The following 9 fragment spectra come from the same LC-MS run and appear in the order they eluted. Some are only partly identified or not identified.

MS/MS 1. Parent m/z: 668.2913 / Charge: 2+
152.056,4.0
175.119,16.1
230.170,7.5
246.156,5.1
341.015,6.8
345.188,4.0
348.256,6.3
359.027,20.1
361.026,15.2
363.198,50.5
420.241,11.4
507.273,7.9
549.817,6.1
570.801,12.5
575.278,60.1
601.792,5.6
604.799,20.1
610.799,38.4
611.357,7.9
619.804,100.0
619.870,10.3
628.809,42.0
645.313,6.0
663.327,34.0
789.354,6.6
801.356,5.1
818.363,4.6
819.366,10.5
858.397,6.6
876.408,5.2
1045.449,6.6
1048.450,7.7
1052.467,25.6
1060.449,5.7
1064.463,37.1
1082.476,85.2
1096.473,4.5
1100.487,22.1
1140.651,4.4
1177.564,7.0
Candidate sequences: {"(+304.21)-DSSS(+79.97)PDSTR": "medium, 75%", "(+304.21)-DSS(+79.97)SPDSTR": "very low, 25%"}
Fragment matches for the leading candidate:
152.056,4.0 unknown
175.119,16.1 y1
230.170,7.5 unknown
246.156,5.1 unknown
341.015,6.8 unknown
345.188,4.0 y3-H2O
348.256,6.3 unknown
359.027,20.1 unknown
361.026,15.2 unknown
363.198,50.5 y3
420.241,11.4 b1
507.273,7.9 b2
549.817,6.1 unknown
570.801,12.5 unknown
575.278,60.1 y5
601.792,5.6 unknown
604.799,20.1 unknown
610.799,38.4 unknown
611.357,7.9 unknown
619.804,100.0 unknown
619.870,10.3 unknown
628.809,42.0 unknown
645.313,6.0 unknown
663.327,34.0 b4-H3PO4
789.354,6.6 unknown
801.356,5.1 unknown
818.363,4.6 y8-H3PO4
819.366,10.5 unknown
858.397,6.6 unknown
876.408,5.2 unknown
1045.449,6.6 unknown
1048.450,7.7 unknown
1052.467,25.6 unknown
1060.449,5.7 unknown
1064.463,37.1 unknown
1082.476,85.2 unknown
1096.473,4.5 unknown
1100.487,22.1 unknown
1140.651,4.4 unknown
1177.564,7.0 unknown

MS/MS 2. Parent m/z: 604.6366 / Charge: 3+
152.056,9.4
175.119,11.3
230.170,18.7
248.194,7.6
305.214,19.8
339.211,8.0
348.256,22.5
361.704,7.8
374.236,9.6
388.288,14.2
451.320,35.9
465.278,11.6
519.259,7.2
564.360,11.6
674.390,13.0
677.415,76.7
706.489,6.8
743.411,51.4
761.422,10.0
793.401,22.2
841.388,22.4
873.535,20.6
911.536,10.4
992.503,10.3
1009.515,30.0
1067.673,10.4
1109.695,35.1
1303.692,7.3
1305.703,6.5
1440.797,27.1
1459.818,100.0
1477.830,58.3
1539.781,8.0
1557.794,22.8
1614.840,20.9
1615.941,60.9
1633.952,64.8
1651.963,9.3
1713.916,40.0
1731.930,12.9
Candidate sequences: {"(+304.21)-S(+79.97)GSRS(+79.97)PVPEK(+304.21)": "medium, 65%", "(+304.21)-SGS(+79.97)RS(+79.97)PVPEK(+304.21)": "very low, 20%"}
Fragment matches for the leading candidate:
152.056,9.4 unknown
175.119,11.3 unknown
230.170,18.7 unknown
248.194,7.6 unknown
305.214,19.8 whole tag
339.211,8.0 y3 2+
348.256,22.5 unknown
361.704,7.8 unknown
374.236,9.6 unknown
388.288,14.2 unknown
451.320,35.9 y1
465.278,11.6 unknown
519.259,7.2 b7-H3PO4 2+
564.360,11.6 unknown
674.390,13.0 b4-H3PO4
677.415,76.7 y3
706.489,6.8 unknown
743.411,51.4 unknown
761.422,10.0 unknown
793.401,22.2 unknown
841.388,22.4 b5-H3PO4
873.535,20.6 y5
911.536,10.4 unknown
992.503,10.3 unknown
1009.515,30.0 unknown
1067.673,10.4 unknown
1109.695,35.1 unknown
1303.692,7.3 unknown
1305.703,6.5 unknown
1440.797,27.1 unknown
1459.818,100.0 unknown
1477.830,58.3 unknown
1539.781,8.0 unknown
1557.794,22.8 unknown
1614.840,20.9 unknown
1615.941,60.9 unknown
1633.952,64.8 unknown
1651.963,9.3 unknown
1713.916,40.0 unknown
1731.930,12.9 unknown

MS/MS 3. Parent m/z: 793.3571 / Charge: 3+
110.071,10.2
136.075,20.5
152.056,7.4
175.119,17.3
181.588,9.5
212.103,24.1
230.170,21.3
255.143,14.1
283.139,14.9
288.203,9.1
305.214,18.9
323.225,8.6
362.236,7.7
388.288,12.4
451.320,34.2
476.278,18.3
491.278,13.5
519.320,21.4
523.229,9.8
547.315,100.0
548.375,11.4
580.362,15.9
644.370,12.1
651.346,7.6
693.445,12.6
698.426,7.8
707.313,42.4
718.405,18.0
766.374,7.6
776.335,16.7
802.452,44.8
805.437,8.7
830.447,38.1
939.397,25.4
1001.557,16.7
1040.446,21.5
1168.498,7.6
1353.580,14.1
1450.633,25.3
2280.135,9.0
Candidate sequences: {"(+304.21)-GGGAPWPGGAQTYS(+79.97)PSSTC(+57.02)R": "high, 99%"}
Precursor mass error: +0.5 ppm
Fragment matches:
110.071,10.2 unknown
136.075,20.5 imm Y
152.056,7.4 unknown
175.119,17.3 y1
181.588,9.5 unknown
212.103,24.1 int. PGG
230.170,21.3 unknown
255.143,14.1 unknown
283.139,14.9 int. GGAP
288.203,9.1 unknown
305.214,18.9 whole tag
323.225,8.6 unknown
362.236,7.7 b1
388.288,12.4 unknown
451.320,34.2 unknown
476.278,18.3 b3
491.278,13.5 unknown
519.320,21.4 a4
523.229,9.8 y4
547.315,100.0 b4
548.375,11.4 unknown
580.362,15.9 unknown
644.370,12.1 b5
651.346,7.6 unknown
693.445,12.6 unknown
698.426,7.8 unknown
707.313,42.4 y6
718.405,18.0 unknown
766.374,7.6 unknown
776.335,16.7 y7-H3PO4
802.452,44.8 a6
805.437,8.7 unknown
830.447,38.1 b6
939.397,25.4 y8-H3PO4
1001.557,16.7 unknown
1040.446,21.5 y9-H3PO4
1168.498,7.6 y10-H3PO4
1353.580,14.1 y13-H3PO4
1450.633,25.3 y14-H3PO4
2280.135,9.0 unknown

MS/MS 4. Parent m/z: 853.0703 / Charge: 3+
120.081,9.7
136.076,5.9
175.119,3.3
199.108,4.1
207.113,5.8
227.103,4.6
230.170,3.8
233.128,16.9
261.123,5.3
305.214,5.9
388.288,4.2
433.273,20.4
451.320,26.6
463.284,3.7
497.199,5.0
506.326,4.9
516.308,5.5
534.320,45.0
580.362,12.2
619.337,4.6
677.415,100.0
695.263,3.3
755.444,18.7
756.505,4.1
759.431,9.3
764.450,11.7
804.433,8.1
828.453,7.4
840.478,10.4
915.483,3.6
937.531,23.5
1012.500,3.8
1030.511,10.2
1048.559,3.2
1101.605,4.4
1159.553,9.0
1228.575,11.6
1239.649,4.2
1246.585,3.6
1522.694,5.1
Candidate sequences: {"(+304.21)-QTPQS(+79.97)SDESFEPYPEK(+304.21)": "medium, 70%", "(+304.21)-QTPQSS(+79.97)DESFEPYPEK(+304.21)": "very low, 25%"}
Fragment matches for the leading candidate:
120.081,9.7 imm F
136.076,5.9 imm Y
175.119,3.3 unknown
199.108,4.1 int. TP
207.113,5.8 unknown
227.103,4.6 int. EP
230.170,3.8 unknown
233.128,16.9 int. PY-CO
261.123,5.3 int. PY
305.214,5.9 whole tag
388.288,4.2 unknown
433.273,20.4 b1
451.320,26.6 y1
463.284,3.7 unknown
497.199,5.0 unknown
506.326,4.9 a2
516.308,5.5 b2-H2O
534.320,45.0 b2
580.362,12.2 y2
619.337,4.6 unknown
677.415,100.0 y3
695.263,3.3 unknown
755.444,18.7 unknown
756.505,4.1 unknown
759.431,9.3 b4
764.450,11.7 unknown
804.433,8.1 unknown
828.453,7.4 b5-H3PO4
840.478,10.4 y4
915.483,3.6 b6-H3PO4
937.531,23.5 y5
1012.500,3.8 unknown
1030.511,10.2 b7-H3PO4
1048.559,3.2 y6-H2O
1101.605,4.4 unknown
1159.553,9.0 b8-H3PO4
1228.575,11.6 unknown
1239.649,4.2 unknown
1246.585,3.6 b9-H3PO4
1522.694,5.1 b11-H3PO4

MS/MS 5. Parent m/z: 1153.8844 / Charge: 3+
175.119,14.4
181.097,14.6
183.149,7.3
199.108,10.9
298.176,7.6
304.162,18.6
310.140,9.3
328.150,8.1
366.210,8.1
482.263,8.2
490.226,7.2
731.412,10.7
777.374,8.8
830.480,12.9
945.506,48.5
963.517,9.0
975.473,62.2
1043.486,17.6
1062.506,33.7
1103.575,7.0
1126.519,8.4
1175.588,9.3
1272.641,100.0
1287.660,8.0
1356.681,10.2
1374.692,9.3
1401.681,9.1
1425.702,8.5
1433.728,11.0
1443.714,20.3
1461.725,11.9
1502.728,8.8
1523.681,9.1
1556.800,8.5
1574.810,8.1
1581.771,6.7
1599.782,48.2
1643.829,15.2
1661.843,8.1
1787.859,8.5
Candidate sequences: {"(+304.21)-RSNS(+79.97)VDTGPSSSLSTPTEPLSPTSSLGEER": "low, 55%", "(+304.21)-RS(+79.97)NSVDTGPSSSLSTPTEPLSPTSSLGEER": "low, 45%"}
Fragment matches for the leading candidate:
175.119,14.4 y1
181.097,14.6 int. TP-H2O
183.149,7.3 unknown
199.108,10.9 int. TP
298.176,7.6 int. PLS
304.162,18.6 y2
310.140,9.3 int. PTE-H2O
328.150,8.1 int. PTE
366.210,8.1 b4-H3PO4 2+
482.263,8.2 unknown
490.226,7.2 y4
731.412,10.7 b4-H3PO4
777.374,8.8 y7
830.480,12.9 b5-H3PO4
945.506,48.5 b6-H3PO4
963.517,9.0 unknown
975.473,62.2 y9
1043.486,17.6 b6
1062.506,33.7 y10
1103.575,7.0 b8-H3PO4
1126.519,8.4 b7-H2O
1175.588,9.3 y11
1272.641,100.0 y12
1287.660,8.0 b10-H3PO4
1356.681,10.2 unknown
1374.692,9.3 b11-H3PO4
1401.681,9.1 y13
1425.702,8.5 unknown
1433.728,11.0 unknown
1443.714,20.3 unknown
1461.725,11.9 b12-H3PO4
1502.728,8.8 y14
1523.681,9.1 unknown
1556.800,8.5 unknown
1574.810,8.1 b13-H3PO4
1581.771,6.7 y15-H2O
1599.782,48.2 y15
1643.829,15.2 unknown
1661.843,8.1 b14-H3PO4
1787.859,8.5 y17

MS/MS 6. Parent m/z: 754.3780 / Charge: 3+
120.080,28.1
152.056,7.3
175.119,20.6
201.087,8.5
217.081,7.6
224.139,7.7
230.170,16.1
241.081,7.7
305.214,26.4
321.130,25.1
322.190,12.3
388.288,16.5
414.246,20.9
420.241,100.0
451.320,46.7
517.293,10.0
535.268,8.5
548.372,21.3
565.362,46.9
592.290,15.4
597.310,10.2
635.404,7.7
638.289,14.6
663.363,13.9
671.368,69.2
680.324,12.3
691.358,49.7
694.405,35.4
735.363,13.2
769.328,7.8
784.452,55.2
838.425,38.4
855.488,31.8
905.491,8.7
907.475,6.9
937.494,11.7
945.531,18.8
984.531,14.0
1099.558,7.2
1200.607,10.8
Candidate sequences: {"(+304.21)-DPPGLAEDTSS(+79.97)LENK(+304.21)": "low, 50%", "(+304.21)-DPPGLAEDTS(+79.97)SLENK(+304.21)": "low, 45%"}
Fragment matches for the leading candidate:
120.080,28.1 unknown
152.056,7.3 unknown
175.119,20.6 unknown
201.087,8.5 int. AE
217.081,7.6 int. DT
224.139,7.7 unknown
230.170,16.1 unknown
241.081,7.7 unknown
305.214,26.4 whole tag
321.130,25.1 unknown
322.190,12.3 unknown
388.288,16.5 unknown
414.246,20.9 unknown
420.241,100.0 b1
451.320,46.7 y1
517.293,10.0 b2
535.268,8.5 unknown
548.372,21.3 unknown
565.362,46.9 y2
592.290,15.4 unknown
597.310,10.2 unknown
635.404,7.7 unknown
638.289,14.6 unknown
663.363,13.9 unknown
671.368,69.2 b4
680.324,12.3 unknown
691.358,49.7 unknown
694.405,35.4 y3
735.363,13.2 unknown
769.328,7.8 unknown
784.452,55.2 b5
838.425,38.4 unknown
855.488,31.8 b6
905.491,8.7 unknown
907.475,6.9 unknown
937.494,11.7 unknown
945.531,18.8 unknown
984.531,14.0 b7
1099.558,7.2 b8
1200.607,10.8 b9

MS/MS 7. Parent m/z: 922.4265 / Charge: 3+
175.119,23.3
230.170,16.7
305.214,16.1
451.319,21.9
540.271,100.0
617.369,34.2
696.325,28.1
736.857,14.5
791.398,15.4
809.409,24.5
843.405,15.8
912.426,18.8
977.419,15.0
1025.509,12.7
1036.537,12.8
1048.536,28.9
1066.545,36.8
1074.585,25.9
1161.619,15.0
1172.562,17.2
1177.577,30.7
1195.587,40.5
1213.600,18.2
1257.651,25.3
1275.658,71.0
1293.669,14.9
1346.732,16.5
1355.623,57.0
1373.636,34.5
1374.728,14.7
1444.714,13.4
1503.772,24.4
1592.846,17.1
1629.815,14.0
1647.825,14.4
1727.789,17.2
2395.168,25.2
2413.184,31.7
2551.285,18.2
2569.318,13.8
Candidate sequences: {"(+304.21)-RSS(+79.97)AGSLESNVEGSIISS(+79.97)PHMR": "low, 55%", "(+304.21)-RS(+79.97)SAGSLESNVEGSIISS(+79.97)PHMR": "very low, 35%"}
Fragment matches for the leading candidate:
175.119,23.3 y1
230.170,16.7 unknown
305.214,16.1 whole tag
451.319,21.9 unknown
540.271,100.0 y4
617.369,34.2 b3-H3PO4
696.325,28.1 y6-H3PO4
736.857,14.5 b11 2+
791.398,15.4 unknown
809.409,24.5 y7-H3PO4
843.405,15.8 b5
912.426,18.8 b6-H2O
977.419,15.0 unknown
1025.509,12.7 b7-H2O
1036.537,12.8 unknown
1048.536,28.9 unknown
1066.545,36.8 y10-H3PO4
1074.585,25.9 b8-H3PO4
1161.619,15.0 b9-H3PO4
1172.562,17.2 b8
1177.577,30.7 unknown
1195.587,40.5 y11-H3PO4
1213.600,18.2 unknown
1257.651,25.3 unknown
1275.658,71.0 b10-H3PO4
1293.669,14.9 unknown
1346.732,16.5 unknown
1355.623,57.0 b10-H2O
1373.636,34.5 b10
1374.728,14.7 b11-H3PO4
1444.714,13.4 unknown
1503.772,24.4 b12-H3PO4
1592.846,17.1 unknown
1629.815,14.0 unknown
1647.825,14.4 b14-H3PO4
1727.789,17.2 b14-H2O
2395.168,25.2 unknown
2413.184,31.7 unknown
2551.285,18.2 unknown
2569.318,13.8 unknown

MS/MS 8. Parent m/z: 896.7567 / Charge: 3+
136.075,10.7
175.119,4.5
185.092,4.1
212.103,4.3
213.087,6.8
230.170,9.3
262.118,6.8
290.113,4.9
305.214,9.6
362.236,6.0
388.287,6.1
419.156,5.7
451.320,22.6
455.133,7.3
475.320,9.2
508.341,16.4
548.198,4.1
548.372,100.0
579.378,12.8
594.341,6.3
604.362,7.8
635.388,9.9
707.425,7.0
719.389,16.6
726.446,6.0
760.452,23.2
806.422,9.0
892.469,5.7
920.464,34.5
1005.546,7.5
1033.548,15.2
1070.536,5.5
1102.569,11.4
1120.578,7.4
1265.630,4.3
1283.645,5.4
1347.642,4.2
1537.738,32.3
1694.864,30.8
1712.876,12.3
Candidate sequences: {"(+304.21)-GLEDSNISYGS(+79.97)YEEPDPK(+304.21)": "medium, 65%", "(+304.21)-GLEDSNISYGSY(+79.97)EEPDPK(+304.21)": "very low, 30%"}
Fragment matches for the leading candidate:
136.075,10.7 imm Y
175.119,4.5 unknown
185.092,4.1 int. PD-CO
212.103,4.3 unknown
213.087,6.8 int. PD
230.170,9.3 unknown
262.118,6.8 unknown
290.113,4.9 unknown
305.214,9.6 whole tag
362.236,6.0 b1
388.287,6.1 unknown
419.156,5.7 unknown
451.320,22.6 y1
455.133,7.3 unknown
475.320,9.2 b2
508.341,16.4 unknown
548.198,4.1 unknown
548.372,100.0 y2
579.378,12.8 unknown
594.341,6.3 unknown
604.362,7.8 b3
635.388,9.9 unknown
707.425,7.0 unknown
719.389,16.6 b4
726.446,6.0 unknown
760.452,23.2 y4
806.422,9.0 b5
892.469,5.7 a6
920.464,34.5 b6
1005.546,7.5 unknown
1033.548,15.2 b7
1070.536,5.5 unknown
1102.569,11.4 b8-H2O
1120.578,7.4 b8
1265.630,4.3 b9-H2O
1283.645,5.4 b9
1347.642,4.2 unknown
1537.738,32.3 unknown
1694.864,30.8 unknown
1712.876,12.3 unknown

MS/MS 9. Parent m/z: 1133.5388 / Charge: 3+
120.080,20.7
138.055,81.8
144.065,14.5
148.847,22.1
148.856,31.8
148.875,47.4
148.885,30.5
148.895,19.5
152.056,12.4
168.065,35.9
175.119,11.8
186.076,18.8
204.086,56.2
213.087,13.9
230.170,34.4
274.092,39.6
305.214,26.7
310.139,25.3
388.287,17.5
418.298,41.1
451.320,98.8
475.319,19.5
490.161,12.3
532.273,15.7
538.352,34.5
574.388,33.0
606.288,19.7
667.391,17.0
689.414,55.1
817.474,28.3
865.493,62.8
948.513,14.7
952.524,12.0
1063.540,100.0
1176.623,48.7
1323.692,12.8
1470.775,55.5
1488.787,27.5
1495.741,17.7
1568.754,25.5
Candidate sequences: {"(+304.21)-LGVDQMDLFGDM(+15.99)ST(+79.97)PPDLNSPTESK(+304.21)": "low, 55%", "(+304.21)-LGVDQMDLFGDM(+15.99)S(+79.97)TPPDLNSPTESK(+304.21)": "very low, 25%", "(+304.21)-LGVDQMDLFGDM(+15.99)STPPDLNS(+79.97)PTESK(+304.21)": "very low, 15%"}
Fragment matches for the leading candidate:
120.080,20.7 imm F
138.055,81.8 unknown
144.065,14.5 unknown
148.847,22.1 unknown
148.856,31.8 unknown
148.875,47.4 unknown
148.885,30.5 unknown
148.895,19.5 unknown
152.056,12.4 unknown
168.065,35.9 unknown
175.119,11.8 unknown
186.076,18.8 unknown
204.086,56.2 unknown
213.087,13.9 int. PD
230.170,34.4 unknown
274.092,39.6 unknown
305.214,26.7 whole tag
310.139,25.3 int. PPD
388.287,17.5 unknown
418.298,41.1 b1
451.320,98.8 y1
475.319,19.5 b2
490.161,12.3 int. DQMD
532.273,15.7 unknown
538.352,34.5 y2
574.388,33.0 b3
606.288,19.7 unknown
667.391,17.0 y3
689.414,55.1 b4
817.474,28.3 b5
865.493,62.8 y5
948.513,14.7 b6
952.524,12.0 y6
1063.540,100.0 b7
1176.623,48.7 b8
1323.692,12.8 b9
1470.775,55.5 y11-H2O
1488.787,27.5 y11
1495.741,17.7 b11
1568.754,25.5 unknown

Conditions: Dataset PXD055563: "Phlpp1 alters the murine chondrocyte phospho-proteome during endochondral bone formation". This sample is of Mus musculus origin. Experimental condition: material: chondrocytes; extract: phosphopeptide enriched (Fe-NTA); fraction: 10. enzyme=trypsin. Spectra were acquired on Orbitrap Fusion Lumos.